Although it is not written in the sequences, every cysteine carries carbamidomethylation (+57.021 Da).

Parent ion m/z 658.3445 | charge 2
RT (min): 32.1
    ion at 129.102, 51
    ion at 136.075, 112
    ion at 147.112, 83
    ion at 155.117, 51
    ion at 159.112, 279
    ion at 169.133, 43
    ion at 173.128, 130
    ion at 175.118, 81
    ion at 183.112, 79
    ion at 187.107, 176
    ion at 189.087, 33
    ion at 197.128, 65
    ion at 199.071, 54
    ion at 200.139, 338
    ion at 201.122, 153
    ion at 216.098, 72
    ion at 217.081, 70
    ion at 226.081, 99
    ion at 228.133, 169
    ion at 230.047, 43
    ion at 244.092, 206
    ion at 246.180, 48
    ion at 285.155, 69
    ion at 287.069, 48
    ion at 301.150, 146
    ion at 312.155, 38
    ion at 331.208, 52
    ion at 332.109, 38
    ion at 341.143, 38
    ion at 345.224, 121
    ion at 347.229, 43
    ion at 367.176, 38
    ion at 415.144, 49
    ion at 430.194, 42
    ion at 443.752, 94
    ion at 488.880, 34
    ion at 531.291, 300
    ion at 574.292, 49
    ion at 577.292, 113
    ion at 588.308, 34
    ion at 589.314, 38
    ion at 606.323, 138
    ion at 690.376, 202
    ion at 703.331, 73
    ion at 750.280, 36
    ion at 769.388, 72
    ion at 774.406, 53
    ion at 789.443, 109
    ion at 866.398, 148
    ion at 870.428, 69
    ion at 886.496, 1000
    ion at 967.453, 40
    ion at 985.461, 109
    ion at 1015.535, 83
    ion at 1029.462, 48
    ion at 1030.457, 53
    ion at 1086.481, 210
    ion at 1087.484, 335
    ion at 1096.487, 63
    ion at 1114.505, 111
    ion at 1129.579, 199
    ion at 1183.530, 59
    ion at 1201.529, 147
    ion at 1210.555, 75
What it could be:
  SVNEPVISEVSR, confident
Mods: none; Elemental formula: C55H94N16O21; Theoretical neutral mass: 1314.6779 Da; Error: -2.7 ppm; Matched intensity: 35%; Cleavages seen: 7 of 11; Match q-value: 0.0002; Organism: Flavobacterium johnsoniae; Residues the ladder does not order: S1-V2, S8-S11
Annotation: 159.11 -> a2, 175.12 -> y1, 187.11 -> b2, 301.15 -> b3, 341.14 -> internal NEP, 430.19 -> b4, 443.75 -> y8^2, 577.29 -> y5, 690.38 -> y6, 789.44 -> y7, 886.50 -> y8, 1015.54 -> y9, 1129.58 -> y10
Probably mixed in: NLGYYENDGLR, 2+, precursor 657.31. Ions: 228.13 -> b2, 285.16 -> b3, 345.22 -> y3, 574.29 -> y5, 703.33 -> y6, 866.40 -> y7, 1029.46 -> y8, 1086.48 -> y9

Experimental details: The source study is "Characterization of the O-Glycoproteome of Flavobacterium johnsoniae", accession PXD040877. Derived from Flavobacterium johnsoniae UW101. Sample details: strain: UW101; extract: SDS-PAGE gel bands, trypsin digest. Peptides were produced with trypsin as the protease. MS instrument: Orbitrap Fusion Lumos.